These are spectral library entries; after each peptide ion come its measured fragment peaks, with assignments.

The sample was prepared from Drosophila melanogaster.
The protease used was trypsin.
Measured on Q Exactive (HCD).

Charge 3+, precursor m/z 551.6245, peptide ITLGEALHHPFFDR
102.055=7.6(imm E) 110.072=45.2(imm H) 120.081=23.0(imm F) 129.102=13.5
130.086=8.6 136.076=16.2 142.123=25.9 143.082=5.6
147.113=12.7 152.107=8.1 157.133=7.9 159.091=9.2
169.134=7.0 171.113=6.9(int. LG) 173.128=6.5 175.119=43.9(y1)
187.072=7.5(int. GE) 187.108=52.8 187.144=86.4(a2) 197.128=27.2(b2-18)
215.103=26.3 215.139=45.4(b2) 244.165=21.4 258.109=16.9(int. GEA)
275.125=12.7(int. HH) 286.105=5.8 300.156=5.5(int. LGE) 310.211=6.1(b3-18)
322.186=5.4(int. ALH) 338.182=10.2 343.196=5.5 345.213=12.1
371.193=10.0(int. LGEA) 409.700=8.0(y6^2+) 437.212=7.8(y3) 463.231=5.5
478.230=12.4(y7^2+) 480.256=8.7 508.251=10.0 530.328=5.3
559.346=7.1 570.289=9.8(y9^2+) 584.282=8.6(y4) 593.340=7.4
598.367=6.5 621.335=10.5 645.308=10.2 658.390=13.8
663.322=37.5(y11^2+) 672.428=5.6 681.335=100.0(y5) 687.308=13.5
719.864=19.7(y12^2+) 720.366=22.2(y12^2+ 13C) 730.402=6.2 744.406=6.6
758.392=9.5 770.386=13.6(y13^2+) 773.480=12.6 800.390=6.1(y6-18)
818.393=50.2(y6) 886.567=9.3 955.454=28.6(y7) 1068.541=8.8(y8)
Match confidence: very high, 99%

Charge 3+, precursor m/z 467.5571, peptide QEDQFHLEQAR
101.071=24.8(a1) 102.055=15.7(imm E) 110.072=100.0(imm H) 120.081=31.1(imm F)
129.066=13.4 129.102=31.0 130.087=9.1 133.061=15.1
136.076=14.2 141.102=8.3 147.113=16.8 150.058=7.0
157.097=35.1 158.091=7.3(y1-17) 167.081=13.4 169.097=11.0
173.128=23.8 175.119=34.1(y1) 185.092=30.3 187.144=8.7
195.076=28.3 201.124=7.2 212.102=9.4 213.087=20.5
215.139=6.2 227.066=6.7 229.131=7.0(y2-17) 240.097=9.2(b2-18)
241.081=24.3(b2-17) 244.092=16.5(int. DQ) 246.156=13.3(y2) 248.161=10.5
251.151=8.6(int. HL) 256.129=7.6 257.140=6.8(int. FH-28) 285.133=12.0(int. FH)
355.124=13.5(b3-18) 359.240=6.8 370.161=14.3 374.214=27.2(y3)
377.204=42.3(y6^2+) 384.159=12.6(b6-18^2+) 395.229=7.4 396.166=8.3
424.237=22.9 450.739=11.0(y7^2+) 461.554=19.1(prec-18^3+) 461.887=25.2(prec-18^3+ 13C)
483.184=20.5(b4-18) 485.248=6.8(y4-18) 503.257=64.4(y4) 505.766=6.2(y8-18^2+)
506.254=31.7(y8-17^2+) 523.288=19.7 532.768=6.2 572.281=13.2(y9^2+)
602.254=12.9 616.341=92.9(y5) 630.250=20.5(b5-18) 631.242=6.3(b5-17)
679.376=29.6 750.414=36.0 753.401=30.0(y6) 900.468=9.5(y7)
Match confidence: very high, 99%

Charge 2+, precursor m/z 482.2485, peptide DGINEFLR
102.055=10.0(imm E) 110.071=14.9 120.081=36.8(imm F) 123.080=32.4
129.102=23.1 130.065=8.5 130.086=8.4 136.076=18.7
143.081=10.3 143.118=11.7 145.061=6.8(a2) 147.113=15.3
158.092=6.2(y1-17) 159.092=5.7 159.113=30.6 169.133=8.6
172.072=5.2 173.056=9.1(b2) 173.129=6.7 175.119=37.9(y1)
181.122=8.1 183.112=5.2 187.107=7.6 187.145=5.4
189.087=6.9 199.180=37.6 201.123=12.6 204.134=7.5
217.080=8.2 217.137=6.0 227.175=13.2 233.164=9.4
235.108=19.7 240.134=9.1 244.092=8.9 244.166=9.1
245.132=5.0 247.144=6.8 248.162=11.5 253.118=8.2
258.144=9.1(a3) 261.159=13.9 263.102=7.6 265.154=7.3
271.176=7.4(y2-17) 288.203=11.2(y2) 319.160=5.4 355.172=21.5
359.193=9.0 391.159=7.7(int. NEF) 407.228=43.3 418.245=5.6(y3-17)
435.271=27.8(y3) 463.303=5.9 465.207=5.2 465.270=12.4
476.273=7.8 564.315=21.9(y4) 623.344=6.3 661.330=15.2(y5-17)
678.356=100.0(y5) 689.324=9.2 736.420=10.6 791.436=5.1(y6)
Match confidence: very high, 99%

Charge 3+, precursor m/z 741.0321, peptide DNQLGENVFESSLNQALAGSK
101.071=23.0(imm Q) 102.055=13.0(imm E) 110.071=13.5 120.081=100.0(imm F)
129.102=21.4(y1-18) 130.065=11.5 130.086=9.7(y1-17) 136.076=43.5
147.113=16.5(y1) 159.091=26.0 159.112=9.8 167.056=15.0
169.097=6.3 169.134=6.6 173.128=15.0(int. SL-28) 182.081=5.5
185.071=7.0 185.165=5.5 187.072=8.9(int. GE) 187.108=8.0
187.144=6.0 197.128=6.1 199.108=7.1 201.123=14.5(int. SL)
213.159=8.6 226.082=6.0 227.102=8.1 230.077=19.5(b2)
234.145=6.0(y2) 239.094=8.0 242.149=7.3(int. QL) 243.109=9.8(int. NQ)
244.165=7.5 247.104=9.0 249.123=6.4(int. FE-28) 277.118=11.9(int. FE)
291.166=17.9(y3) 299.061=43.8 300.155=8.5(int. LGE) 301.113=11.2(int. GEN)
314.145=7.1(int. NQA) 323.099=6.9 341.108=7.9(b3-17) 344.977=5.6
358.135=28.6(b3) 359.028=20.6 362.203=25.9(y4) 372.187=6.9
400.180=5.9(int. GENV) 415.035=7.8 471.220=6.6(b4) 475.287=16.9(y5)
485.248=5.5 546.324=18.2(y6) 613.337=5.7 674.387=6.3(y7)
788.426=32.8(y8) 853.366=9.3(b8-17) 870.396=13.1(b8) 901.514=11.0(y9)
988.542=8.7(y10) 1075.574=18.7(y11) 1204.617=8.2(y12) 1351.682=7.0(y13)
Match confidence: very high, 99%